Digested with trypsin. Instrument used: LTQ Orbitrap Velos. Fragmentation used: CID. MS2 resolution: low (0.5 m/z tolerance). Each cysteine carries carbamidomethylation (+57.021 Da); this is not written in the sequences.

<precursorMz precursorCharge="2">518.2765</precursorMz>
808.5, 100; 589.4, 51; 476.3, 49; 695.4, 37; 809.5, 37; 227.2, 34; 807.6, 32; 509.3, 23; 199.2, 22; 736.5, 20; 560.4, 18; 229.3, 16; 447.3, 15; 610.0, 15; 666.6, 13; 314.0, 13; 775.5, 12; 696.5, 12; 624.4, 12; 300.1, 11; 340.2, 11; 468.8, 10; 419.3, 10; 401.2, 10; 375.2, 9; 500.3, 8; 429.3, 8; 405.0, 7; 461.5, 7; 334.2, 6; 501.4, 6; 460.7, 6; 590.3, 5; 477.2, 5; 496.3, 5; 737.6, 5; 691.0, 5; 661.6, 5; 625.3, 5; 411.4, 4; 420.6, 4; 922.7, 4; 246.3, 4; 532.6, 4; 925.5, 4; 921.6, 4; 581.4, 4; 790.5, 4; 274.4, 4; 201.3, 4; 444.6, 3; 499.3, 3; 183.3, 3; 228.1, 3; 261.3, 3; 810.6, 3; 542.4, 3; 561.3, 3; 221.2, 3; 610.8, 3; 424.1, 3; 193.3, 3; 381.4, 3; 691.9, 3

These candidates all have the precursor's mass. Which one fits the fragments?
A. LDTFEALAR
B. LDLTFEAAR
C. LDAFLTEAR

C; LDAFLTEAR. Matched b and y ions: 7 for A, 7 for B and 14 for C.

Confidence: near certain
Labelled peaks: 201.3 a_2+, 229.3 b_2+, 246.3 y_2+, 300.1 b_3+, 375.2 y_3+, 419.3 a_4+, 429.3 b_4-H2O+, 447.3 b_4+, 476.3 y_4+, 477.2 y_4+ iso1, 509.3 p-H2O++, 542.4 b_5-H2O+, 560.4 b_5+, 561.3 b_5+ iso1, 589.4 y_5+, 590.3 y_5+ iso1, 736.5 y_6+, 737.6 y_6+ iso1, 807.6 y_7+